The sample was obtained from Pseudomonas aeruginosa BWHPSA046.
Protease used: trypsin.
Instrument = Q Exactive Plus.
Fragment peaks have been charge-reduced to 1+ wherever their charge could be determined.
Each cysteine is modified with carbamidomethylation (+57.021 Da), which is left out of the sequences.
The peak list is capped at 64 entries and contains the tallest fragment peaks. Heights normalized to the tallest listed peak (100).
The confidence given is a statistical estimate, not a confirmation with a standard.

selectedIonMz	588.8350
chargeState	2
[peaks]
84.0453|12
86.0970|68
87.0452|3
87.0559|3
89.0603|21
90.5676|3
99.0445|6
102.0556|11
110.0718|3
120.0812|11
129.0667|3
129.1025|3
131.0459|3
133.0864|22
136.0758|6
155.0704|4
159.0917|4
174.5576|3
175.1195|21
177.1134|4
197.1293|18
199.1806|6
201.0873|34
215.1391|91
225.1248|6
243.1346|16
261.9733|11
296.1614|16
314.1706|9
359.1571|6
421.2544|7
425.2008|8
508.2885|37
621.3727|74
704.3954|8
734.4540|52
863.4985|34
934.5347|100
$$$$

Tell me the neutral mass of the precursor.
The m/z less the proton mass (1.00728), all multiplied by 2, is 1175.655 Da.

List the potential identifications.
EIAEILSFVR
ID confidence: confident

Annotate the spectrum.
| m/z | ion |
|---|---|
| 175.12 | y1 |
| 421.25 | y3 |
| 508.29 | y4 |
| 621.37 | y5 |
| 734.45 | y6 |
| 863.50 | y7 |
| 934.53 | y8 |
| 243.13 | b2 |
| 314.17 | b3 |
| 225.12 | b2-H2O |
| 296.16 | b3-H2O |
| 425.20 | b4-H2O |
| 102.06 | a1 |
| 215.14 | a2 |
| 201.09 | internal-AE |
| 84.05 | E-H2O immonium |
| 86.10 | L/I immonium |
| 120.08 | F immonium |

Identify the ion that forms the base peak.
At m/z 934.5347 the ion is y8, which denotes the last 8 residues (AEILSFVR), charge 1+.

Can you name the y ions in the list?
y1, y3, y4, y5, y6, y7 and y8.